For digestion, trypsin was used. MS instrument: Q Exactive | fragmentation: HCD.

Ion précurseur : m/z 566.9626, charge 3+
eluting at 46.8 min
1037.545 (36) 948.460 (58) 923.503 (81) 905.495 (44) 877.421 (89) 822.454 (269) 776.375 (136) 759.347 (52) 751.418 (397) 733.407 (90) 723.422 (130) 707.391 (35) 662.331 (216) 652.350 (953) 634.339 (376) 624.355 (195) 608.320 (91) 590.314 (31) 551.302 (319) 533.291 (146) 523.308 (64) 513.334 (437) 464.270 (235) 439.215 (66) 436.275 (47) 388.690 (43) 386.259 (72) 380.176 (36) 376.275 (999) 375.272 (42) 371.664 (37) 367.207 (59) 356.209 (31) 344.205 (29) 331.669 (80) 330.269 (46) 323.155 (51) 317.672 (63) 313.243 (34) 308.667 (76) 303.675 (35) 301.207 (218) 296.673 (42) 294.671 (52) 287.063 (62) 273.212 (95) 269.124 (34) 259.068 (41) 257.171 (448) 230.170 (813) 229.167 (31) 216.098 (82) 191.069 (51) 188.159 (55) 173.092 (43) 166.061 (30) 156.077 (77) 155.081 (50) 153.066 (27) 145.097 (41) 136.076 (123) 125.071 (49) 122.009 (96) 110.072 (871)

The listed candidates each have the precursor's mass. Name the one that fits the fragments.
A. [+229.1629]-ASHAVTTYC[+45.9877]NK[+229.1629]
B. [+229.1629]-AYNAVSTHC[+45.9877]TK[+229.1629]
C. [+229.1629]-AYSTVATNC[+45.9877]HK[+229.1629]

C

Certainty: confident, 99%
Interpreted peaks: 110.072 is imm. H | 136.076 is imm. Y | 145.097 is internal AT-CO | 155.081 is internal AT-H2O | 173.092 is internal AT | 216.098 is internal TN | 230.170 is tag ion | 257.171 is y2^2 | 259.068 is internal C[+45.9877]H-CO | 273.212 is a1 | 287.063 is internal C[+45.9877]H | 301.207 is b1 | 323.155 is y3-NH3^2 | 331.669 is y3^2 | 376.275 is y1 | 380.176 is y4-NH3^2 | 388.690 is y4^2 | 436.275 is a2 | 439.215 is y5^2 | 464.270 is b2 | 513.334 is y2 | 523.308 is a3 | 533.291 is b3-H2O | 551.302 is b3 | 624.355 is a4 | 634.339 is b4-H2O | 652.350 is b4 | 662.331 is y3 | 723.422 is a5 | 733.407 is b5-H2O | 751.418 is b5 | 759.347 is y4-NH3 | 776.375 is y4 | 822.454 is b6 | 877.421 is y5 | 905.495 is b7-H2O | 923.503 is b7 | 948.460 is y6 | 1037.545 is b8